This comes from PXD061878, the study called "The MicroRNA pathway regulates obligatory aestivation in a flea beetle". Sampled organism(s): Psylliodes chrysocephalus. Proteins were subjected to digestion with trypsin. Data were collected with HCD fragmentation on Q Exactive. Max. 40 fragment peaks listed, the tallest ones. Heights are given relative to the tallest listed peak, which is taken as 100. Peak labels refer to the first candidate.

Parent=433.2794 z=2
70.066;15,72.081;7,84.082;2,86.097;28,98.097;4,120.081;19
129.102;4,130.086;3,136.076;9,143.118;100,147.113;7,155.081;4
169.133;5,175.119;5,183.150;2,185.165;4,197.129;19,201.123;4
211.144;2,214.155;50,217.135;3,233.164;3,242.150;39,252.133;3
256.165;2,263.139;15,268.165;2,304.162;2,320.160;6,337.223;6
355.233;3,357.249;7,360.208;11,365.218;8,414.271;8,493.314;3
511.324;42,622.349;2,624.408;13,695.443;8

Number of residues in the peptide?
Length: 8 residues.

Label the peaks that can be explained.
147.113 → y1 +K
357.249 → y3 +PL
414.271 → y4 +G
511.324 → y5 +P
256.165 → y5^2
624.408 → y6 +L
695.443 → y7 +A
242.150 → b2 +[+57.0215]-LA
355.233 → b3 +L
129.102 → y1-H2O
130.086 → y1-NH3
337.223 → b3-H2O
143.118 → a1
214.155 → a2
155.081 → int PG
183.150 → int LP-CO
211.144 → int LP
252.133 → int PGP
268.165 → int LPG
365.218 → int LPGP
70.066 → imm P
84.082 → imm K-NH3
86.097 → imm L/I

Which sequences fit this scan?
[+57.0215]-LALPGPLK (0.85)